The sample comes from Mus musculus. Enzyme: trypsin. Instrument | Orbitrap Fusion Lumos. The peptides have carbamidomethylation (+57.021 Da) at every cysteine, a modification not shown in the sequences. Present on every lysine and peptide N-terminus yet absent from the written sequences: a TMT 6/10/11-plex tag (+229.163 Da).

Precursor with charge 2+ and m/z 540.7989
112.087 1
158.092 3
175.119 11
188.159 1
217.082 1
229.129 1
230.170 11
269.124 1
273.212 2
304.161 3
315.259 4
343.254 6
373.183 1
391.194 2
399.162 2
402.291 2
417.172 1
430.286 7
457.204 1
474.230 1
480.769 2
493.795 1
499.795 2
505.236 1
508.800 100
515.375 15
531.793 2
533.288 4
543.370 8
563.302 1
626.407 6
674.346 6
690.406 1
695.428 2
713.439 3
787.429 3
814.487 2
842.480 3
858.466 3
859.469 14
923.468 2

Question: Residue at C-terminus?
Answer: R = arginine.

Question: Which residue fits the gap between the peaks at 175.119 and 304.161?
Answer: For a gap of 129.042, the match is glutamate (E), with residue mass 129.043.

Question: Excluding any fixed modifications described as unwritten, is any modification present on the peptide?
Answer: Yes, namely oxidation on M4.

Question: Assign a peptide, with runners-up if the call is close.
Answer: LSIM(ox)SER (0.99)

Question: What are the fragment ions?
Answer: 175.12 = y(1), 304.16 = y(2), 391.19 = y(3), 343.25 = b(1), 430.29 = b(2), 543.37 = b(3), 690.41 = b(4), 158.09 = y(1)-NH3, 373.18 = y(3)-H2O, 474.23 = y(4)-CH4SO, 674.35 = y(6)-CH4SO, 626.41 = b(4)-CH4SO, 713.44 = b(5)-CH4SO, 842.48 = b(6)-CH4SO, 315.26 = a(1), 402.29 = a(2), 515.38 = a(3), 508.80 = precursor-CH4SO++, 531.79 = precursor-H2O++, 112.09 = imm. R-NH3, 230.17 = cleaved tag

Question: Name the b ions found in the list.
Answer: b1, b2, b3 and b4.

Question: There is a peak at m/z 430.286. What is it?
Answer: The ion b(2) gives the peak at m/z 430.286; it corresponds to the first 2 residues (LS), charge 1+.

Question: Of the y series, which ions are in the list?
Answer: y1, y2 and y3.